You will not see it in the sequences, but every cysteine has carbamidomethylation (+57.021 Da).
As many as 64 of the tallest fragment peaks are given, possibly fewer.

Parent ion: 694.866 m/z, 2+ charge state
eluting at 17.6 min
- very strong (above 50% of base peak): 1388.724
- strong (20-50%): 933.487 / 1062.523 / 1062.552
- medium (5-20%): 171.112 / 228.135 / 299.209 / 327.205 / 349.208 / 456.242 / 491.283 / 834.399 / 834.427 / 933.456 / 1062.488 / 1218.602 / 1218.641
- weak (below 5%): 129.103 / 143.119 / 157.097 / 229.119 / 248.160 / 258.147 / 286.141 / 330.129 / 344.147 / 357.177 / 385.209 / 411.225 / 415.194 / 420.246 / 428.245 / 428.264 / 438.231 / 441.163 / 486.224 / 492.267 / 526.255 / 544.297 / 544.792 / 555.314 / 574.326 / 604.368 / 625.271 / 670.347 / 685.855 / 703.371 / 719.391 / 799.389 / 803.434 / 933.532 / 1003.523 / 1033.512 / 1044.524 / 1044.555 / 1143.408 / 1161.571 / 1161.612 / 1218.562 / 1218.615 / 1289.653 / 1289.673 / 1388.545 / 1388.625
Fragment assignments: 248.16 is y2, 349.21 is y3, 420.25 is y4, 491.28 is y5, 604.37 is y6, 719.39 is y7, 834.43 is y8, 933.49 is y9, 1062.52 is y10, 1161.61 is y11, 1218.62 is y12, 1289.65 is y13, 171.11 is b2, 228.14 is b3, 327.21 is b4, 456.24 is b5, 555.31 is b6, 670.35 is b7, 129.10 is y1-H2O, 1044.52 is y10-H2O, 438.23 is b5-H2O, 143.12 is a2, 299.21 is a4, 685.86 is precursor-H2O++, 1388.72 is precursor, 286.14 is int. GVE, 330.13 is int. VDD, 344.15 is int. EVD, 357.18 is int. AGVE, 385.21 is int. GVEV
Peptide candidates:
  VAGVEVDDIAATTK - very strong, 99%
Mods: none
Formula: C59H101N15O23
Theoretical neutral mass: 1387.7195 Da

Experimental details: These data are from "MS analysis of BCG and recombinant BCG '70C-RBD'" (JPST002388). The study checks expression of a recombinant fusion protein (MPB70 C-terminal region with the SARS-CoV-2 spike receptor-binding domain) in Mycobacterium bovis BCG. Culture filtrate and cell lysate of parental BCG and recombinant BCG 70C-RBD were separated by SDS-PAGE, and bands near 40 and 60 kDa were analysed by LC-MS/MS. Experimental condition: organism: Mycobacterium bovis BCG; medium: Sauton medium; extract: SDS-PAGE gel band, in-gel trypsin digest. The proteins underwent trypsin digestion. Which instrument? TripleTOF 5600.